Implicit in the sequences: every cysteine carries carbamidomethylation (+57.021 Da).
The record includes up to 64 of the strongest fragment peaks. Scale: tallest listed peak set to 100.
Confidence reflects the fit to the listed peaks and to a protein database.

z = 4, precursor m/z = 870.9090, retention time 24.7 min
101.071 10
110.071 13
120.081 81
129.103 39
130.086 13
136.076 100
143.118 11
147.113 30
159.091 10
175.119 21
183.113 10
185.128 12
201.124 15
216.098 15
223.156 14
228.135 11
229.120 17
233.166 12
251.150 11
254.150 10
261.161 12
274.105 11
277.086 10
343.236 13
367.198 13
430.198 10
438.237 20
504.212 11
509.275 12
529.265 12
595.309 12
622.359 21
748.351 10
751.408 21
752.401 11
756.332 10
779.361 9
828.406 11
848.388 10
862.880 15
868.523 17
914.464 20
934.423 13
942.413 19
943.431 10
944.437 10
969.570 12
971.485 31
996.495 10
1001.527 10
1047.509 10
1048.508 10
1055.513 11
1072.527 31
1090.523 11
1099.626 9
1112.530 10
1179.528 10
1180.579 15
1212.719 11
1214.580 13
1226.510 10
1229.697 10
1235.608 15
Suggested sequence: M[+15.9949]ENLYFAGLFTDGELAKDVDYTGYELAAGYK
Confidence: very likely, 90%
Modifications: oxidation on M1
Elemental formula: C159H230N34O52S
Matched intensity: 54%
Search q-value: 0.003
Taxon: Vibrio cholerae
Labelled peaks:
101.071 10 n/a
110.071 13 n/a
120.081 81 F immonium
129.103 39 y1-H2O
130.086 13 y1-NH3
136.076 100 Y immonium
143.118 11 n/a
147.113 30 y1
159.091 10 n/a
175.119 21 n/a
183.113 10 n/a
185.128 12 int(LA)
201.124 15 n/a
216.098 15 n/a
223.156 14 n/a
228.135 11 int(NL)
229.120 17 n/a
233.166 12 int(LF-CO)
251.150 11 n/a
254.150 10 n/a
261.161 12 int(LF)
274.105 11 int(TDG)
277.086 10 b2
343.236 13 n/a
367.198 13 y3
430.198 10 n/a
438.237 20 y4
504.212 11 b4
509.275 12 y5
529.265 12 n/a
595.309 12 n/a
622.359 21 y6
748.351 10 n/a
751.408 21 y7
752.401 11 n/a
756.332 10 n/a
779.361 9 n/a
828.406 11 n/a
848.388 10 n/a
862.880 15 n/a
868.523 17 n/a
914.464 20 y8
934.423 13 n/a
942.413 19 b8
943.431 10 n/a
944.437 10 n/a
969.570 12 n/a
971.485 31 y9
996.495 10 n/a
1001.527 10 n/a
1047.509 10 n/a
1048.508 10 n/a
1055.513 11 y10-NH3
1072.527 31 y10
1090.523 11 n/a
1099.626 9 n/a
1112.530 10 n/a
1179.528 10 n/a
1180.579 15 n/a
1212.719 11 n/a
1214.580 13 n/a
1226.510 10 n/a
1229.697 10 n/a
1235.608 15 y11
Probable second peptide in the scan: SGAVDVIVVDSVAALTPK/2 at m/z 871.00, with b3 216.098, b5 430.198, b6 529.265, y12 1212.719

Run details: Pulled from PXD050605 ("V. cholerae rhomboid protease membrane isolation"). Sample organism: Vibrio cholerae O1 biovar El Tor str. N16961. Cells lysed by French Press, membranes pelleted by ultracentrifugation, SDS-PAGE gel cut into 10 bands, in-gel trypsin digestion, nanoLC-MS/MS on Orbitrap Fusion Lumos, data-dependent acquisition. Experimental condition: strain: N16961; material: membrane fraction; fraction: gel band 10. Proteolytic enzyme: trypsin. Note that the instrument was Orbitrap Fusion Lumos.